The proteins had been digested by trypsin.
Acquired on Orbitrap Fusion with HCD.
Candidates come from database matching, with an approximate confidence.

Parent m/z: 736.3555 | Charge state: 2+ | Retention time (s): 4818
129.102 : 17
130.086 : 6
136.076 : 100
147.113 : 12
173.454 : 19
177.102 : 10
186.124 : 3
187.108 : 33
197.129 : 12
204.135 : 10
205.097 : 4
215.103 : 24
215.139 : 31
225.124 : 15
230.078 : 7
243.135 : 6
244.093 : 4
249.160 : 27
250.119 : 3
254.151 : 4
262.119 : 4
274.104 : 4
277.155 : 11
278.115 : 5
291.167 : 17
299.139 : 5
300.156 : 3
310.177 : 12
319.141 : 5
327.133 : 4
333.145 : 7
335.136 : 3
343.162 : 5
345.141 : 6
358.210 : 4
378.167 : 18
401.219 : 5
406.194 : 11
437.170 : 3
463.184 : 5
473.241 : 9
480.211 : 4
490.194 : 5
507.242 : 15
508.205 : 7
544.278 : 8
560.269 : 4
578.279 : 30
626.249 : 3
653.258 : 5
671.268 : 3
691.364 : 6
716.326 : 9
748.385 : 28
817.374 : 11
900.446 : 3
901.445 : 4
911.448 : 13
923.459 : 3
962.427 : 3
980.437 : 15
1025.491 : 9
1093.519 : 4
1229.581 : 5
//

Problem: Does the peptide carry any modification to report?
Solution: Negative.

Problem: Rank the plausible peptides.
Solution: ELGFNYGIATDSGK
Assignment confidence: 99%
Close rivals: none

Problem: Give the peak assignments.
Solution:
y1+ 147.113
y2+ 204.135
y3+ 291.167
y4+ 406.194
y5+ 507.242
y6+ 578.279
y7+ 691.364
y8+ 748.385
y9+ 911.448
y10+ 1025.491
y12+ 1229.581
b2+ 243.135
b3+ 300.156
y1-H2O+ 129.102
y1-NH3+ 130.086
y2-H2O+ 186.124
y2-NH3+ 187.108
y6-H2O+ 560.269
b2-H2O+ 225.124
a2+ 215.139
internal GF-CO 177.102
internal GF 205.097
internal NY-CO 250.119
internal FN 262.119
internal NY 278.115
internal GFN 319.141
internal NYG 335.136
immonium Y 136.076
Apparently also in the isolation window: DVYLYTGDAYYK (2+), giving b2+ 215.103, y2+ 310.177, b3+ 378.167, y3+ 473.241, y4+ 544.278, y6+ 716.326, y7+ 817.374, y8+ 980.437, y9+ 1093.519